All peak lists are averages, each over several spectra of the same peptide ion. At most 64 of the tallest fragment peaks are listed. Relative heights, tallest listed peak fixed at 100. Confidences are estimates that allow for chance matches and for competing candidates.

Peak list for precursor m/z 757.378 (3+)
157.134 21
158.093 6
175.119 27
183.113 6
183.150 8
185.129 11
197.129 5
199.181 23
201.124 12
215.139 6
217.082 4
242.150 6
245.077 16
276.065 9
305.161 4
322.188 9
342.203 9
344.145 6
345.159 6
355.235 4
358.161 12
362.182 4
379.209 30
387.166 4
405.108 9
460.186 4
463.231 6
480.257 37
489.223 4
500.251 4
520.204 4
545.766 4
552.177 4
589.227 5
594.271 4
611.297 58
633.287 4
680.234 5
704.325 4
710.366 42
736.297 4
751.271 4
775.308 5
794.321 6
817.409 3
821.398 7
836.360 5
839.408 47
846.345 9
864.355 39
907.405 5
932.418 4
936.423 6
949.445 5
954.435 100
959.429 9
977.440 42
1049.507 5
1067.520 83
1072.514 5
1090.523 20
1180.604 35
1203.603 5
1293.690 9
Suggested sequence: ALC[Carbamidomethyl]DEFGALLIIDEVMTGFR
Confidence in the match: 0.99
Monoisotopic mass: 2269.1123 Da
Matched intensity: 88%
Protein's organism: Escherichia coli
Stretches of unproven order: A1-L2, G7-A8
Peak assignments:
* 157.13 = a2+
* 158.09 = y1-NH3+
* 175.12 = y1+
* 185.13 = b2+
* 217.08 = int(DE-CO)
* 242.15 = int(GAL)
* 245.08 = int(DE)
* 276.07 = int(C[Carbamidomethyl]D)
* 305.16 = y2-NH3+
* 322.19 = y2+
* 342.20 = int(IID)
* 344.15 = int(DEV)
* 345.16 = b3+
* 355.24 = int(GALL)
* 358.16 = int(IDE)
* 362.18 = y3-NH3+
* 379.21 = y3+
* 405.11 = int(C[Carbamidomethyl]DE)
* 460.19 = b4+
* 463.23 = y4-NH3+
* 480.26 = y4+
* 552.18 = int(C[Carbamidomethyl]DEF)
* 589.23 = b5+
* 594.27 = y5-NH3+
* 611.30 = y5+
* 710.37 = y6+
* 736.30 = b6+
* 775.31 = b7-H2O+
* 821.40 = y7-H2O+
* 836.36 = a8+
* 839.41 = y7+
* 846.35 = b8-H2O+
* 864.36 = b8+
* 936.42 = y8-H2O+
* 949.45 = a9+
* 954.44 = y8+
* 959.43 = b9-H2O+
* 977.44 = b9+
* 1049.51 = y9-H2O+
* 1067.52 = y9+
* 1072.51 = b10-H2O+
* 1090.52 = b10+
* 1180.60 = y10+
* 1203.60 = b11+
* 1293.69 = y11+

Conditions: The material is from Escherichia coli. Fragmented using HCD.